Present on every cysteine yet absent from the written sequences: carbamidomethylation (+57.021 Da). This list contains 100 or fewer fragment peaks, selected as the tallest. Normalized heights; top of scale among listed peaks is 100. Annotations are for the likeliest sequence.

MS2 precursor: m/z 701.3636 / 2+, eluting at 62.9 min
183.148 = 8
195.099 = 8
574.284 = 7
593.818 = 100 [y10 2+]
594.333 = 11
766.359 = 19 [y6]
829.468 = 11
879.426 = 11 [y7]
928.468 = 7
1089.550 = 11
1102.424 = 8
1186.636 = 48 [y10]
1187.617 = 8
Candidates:
  SQPPLLTLMMDR - 0.90
Mods: none
Elemental formula: C60H104N16O18S2
Calculated mass: 1400.7156 Da
Precursor mass error: -2.1 ppm
Explained intensity: 69%
Bonds covered: 3 of 11
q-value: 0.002
Protein: Trehalase (Treh, Q9JLT2)
Location: 219-230
Taxon: Mus musculus

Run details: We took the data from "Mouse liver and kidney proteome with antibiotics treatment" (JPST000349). This sample is of Mus musculus origin. Recorded for this sample: material: kidney. Proteins were proteolysed with trypsin. The instrument used was TripleTOF 5600.